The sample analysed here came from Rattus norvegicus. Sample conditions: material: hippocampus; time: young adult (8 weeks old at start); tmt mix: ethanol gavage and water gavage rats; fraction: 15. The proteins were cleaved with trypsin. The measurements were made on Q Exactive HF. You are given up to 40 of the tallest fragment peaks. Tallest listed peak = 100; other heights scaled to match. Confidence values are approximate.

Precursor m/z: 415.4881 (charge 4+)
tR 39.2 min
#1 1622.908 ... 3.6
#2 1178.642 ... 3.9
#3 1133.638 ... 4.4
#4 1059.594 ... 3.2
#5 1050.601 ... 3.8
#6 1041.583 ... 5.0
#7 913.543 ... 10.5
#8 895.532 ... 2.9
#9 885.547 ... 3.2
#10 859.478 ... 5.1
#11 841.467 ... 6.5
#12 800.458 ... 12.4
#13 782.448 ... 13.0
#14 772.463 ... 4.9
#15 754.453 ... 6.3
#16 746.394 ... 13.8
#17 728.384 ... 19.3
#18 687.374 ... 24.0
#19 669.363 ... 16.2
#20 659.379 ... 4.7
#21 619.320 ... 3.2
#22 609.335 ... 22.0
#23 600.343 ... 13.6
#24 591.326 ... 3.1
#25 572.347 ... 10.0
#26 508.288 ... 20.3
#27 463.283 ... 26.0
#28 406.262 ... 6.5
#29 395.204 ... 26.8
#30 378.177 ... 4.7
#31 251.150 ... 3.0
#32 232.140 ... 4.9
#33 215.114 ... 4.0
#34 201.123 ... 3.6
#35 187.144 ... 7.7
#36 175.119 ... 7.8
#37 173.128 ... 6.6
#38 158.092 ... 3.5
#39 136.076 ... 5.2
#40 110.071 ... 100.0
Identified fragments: {"imm. H": 110.07, "y3": 395.20, "b2": 463.28, "b4": 687.37, "y5": 609.34, "y4": 508.29, "y6-18": 728.38, "b4-18": 669.36, "y6": 746.39, "b3": 600.34, "b5-18": 782.45, "b5": 800.46, "b6": 913.54, "a3": 572.35, "y1": 175.12, "int. SL-28": 173.13, "y7-18": 841.47, "b1": 406.26, "imm. Y": 136.08, "y7": 859.48, "y9-18": 1041.58, "a5": 772.46, "y2": 232.14, "a4": 659.38, "y3-17": 378.18, "b8-18": 1133.64, "y2-17": 215.11, "y10-18": 1178.64, "b7": 1050.60, "int. SL": 201.12, "y1-17": 158.09, "a6": 885.55, "y9": 1059.59, "y5-18": 591.33, "int. LH": 251.15, "b6-18": 895.53}
Top hit: [TMTpro]-TGHSLLHTLYGR
Estimated probability: 99%
Mods: a TMTpro tag on the N-terminus | Monoisotopic mass: 1657.9225 Da | Error: +0.5 ppm | Intensity explained: 95% | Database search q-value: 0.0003 | Protein: Succinate dehydrogenase [ubiquinone] flavoprotein subunit, mitochondrial (Sdha, Q920L2) | Species: Rattus norvegicus | Measured neutral mass: 1657.923 Da